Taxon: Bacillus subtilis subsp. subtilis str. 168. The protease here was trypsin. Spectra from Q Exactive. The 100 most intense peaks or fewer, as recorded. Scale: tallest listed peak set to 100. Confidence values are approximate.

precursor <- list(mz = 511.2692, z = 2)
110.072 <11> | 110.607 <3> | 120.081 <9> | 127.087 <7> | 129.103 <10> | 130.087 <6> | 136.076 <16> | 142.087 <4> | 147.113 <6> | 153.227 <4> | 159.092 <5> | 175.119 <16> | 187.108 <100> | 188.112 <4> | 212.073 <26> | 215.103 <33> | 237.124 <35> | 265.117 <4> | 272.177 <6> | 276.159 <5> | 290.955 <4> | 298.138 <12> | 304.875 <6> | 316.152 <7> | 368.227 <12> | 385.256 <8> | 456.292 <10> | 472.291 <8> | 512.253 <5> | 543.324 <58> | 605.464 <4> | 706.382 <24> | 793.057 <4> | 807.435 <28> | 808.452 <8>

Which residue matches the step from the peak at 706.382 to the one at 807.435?
Gap of 101.053 observed, consistent with residue mass 101.048 for threonine (T).

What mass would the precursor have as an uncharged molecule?
The calculation (m/z − 1.00728) × 2 returns 1020.524 Da.

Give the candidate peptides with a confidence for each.
  DVTYSAPLR | very high

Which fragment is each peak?
136.076 immonium Y
175.119 y1
187.108 a2
188.112 a2 isotope
215.103 b2
237.124 internal TY-CO
265.117 internal TY
298.138 b3-H2O
316.152 b3
368.227 y3-NH3
385.256 y3
456.292 y4
543.324 y5
706.382 y6
807.435 y7

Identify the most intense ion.
m/z 187.108: a2, the first 2 residues (DV), charge 1+, minus CO.

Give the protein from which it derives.
DNA-directed RNA polymerase subunit beta (rpoB, P37870), residues 85 to 93.

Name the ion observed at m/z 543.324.
m/z: 543.324 | Ion: y5 | Description: the last 5 residues (SAPLR), charge 1+

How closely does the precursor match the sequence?
The calculated m/z is 511.2693, so the error is -0.2 ppm.